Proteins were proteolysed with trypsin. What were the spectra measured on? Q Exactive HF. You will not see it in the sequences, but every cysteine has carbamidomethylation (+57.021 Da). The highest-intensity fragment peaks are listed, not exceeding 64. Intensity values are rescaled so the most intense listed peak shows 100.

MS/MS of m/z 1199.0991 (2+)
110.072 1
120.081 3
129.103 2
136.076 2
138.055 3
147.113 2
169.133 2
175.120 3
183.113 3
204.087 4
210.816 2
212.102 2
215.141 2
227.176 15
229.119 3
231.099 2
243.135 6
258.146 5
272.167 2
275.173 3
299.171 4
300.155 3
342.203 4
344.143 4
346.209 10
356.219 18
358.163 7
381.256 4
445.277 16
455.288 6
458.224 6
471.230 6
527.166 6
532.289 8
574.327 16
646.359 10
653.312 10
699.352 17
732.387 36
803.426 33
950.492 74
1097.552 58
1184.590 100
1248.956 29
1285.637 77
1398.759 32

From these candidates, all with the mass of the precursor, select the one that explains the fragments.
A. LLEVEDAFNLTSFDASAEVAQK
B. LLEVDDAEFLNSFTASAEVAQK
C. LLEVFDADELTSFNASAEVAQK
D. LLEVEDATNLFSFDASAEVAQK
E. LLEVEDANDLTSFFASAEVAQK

E, namely LLEVEDANDLTSFFASAEVAQK. For the b and y ions, the match counts are 11 for A, 10 for B, 10 for C, 11 for D and 15 for E.

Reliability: very strong, 99%
Annotated peaks:
- 1184.590: y(11)+
- 1285.637: y(12)+
- 950.492: y(9)+
- 1097.552: y(10)+
- 732.387: y(7)+
- 803.426: y(8)+
- 356.219: b(3)+
- 699.352: b(6)+
- 445.277: y(4)+
- 574.327: y(5)+
- 227.176: b(2)+
- 346.209: y(3)+
- 358.163: int. EVE
- 243.135: int. LE
- 455.288: b(4)+
- 258.146: y(2)-NH3+
- 299.171: int. VAQ
- 344.143: int. VED
- 342.203: int. LEV
- 229.119: int. EV
- 275.173: y(2)+
- 120.081: imm. F
- 300.155: int. AEV
- 129.103: y(1)-H2O+
- 147.113: y(1)+
- 215.141: int. LT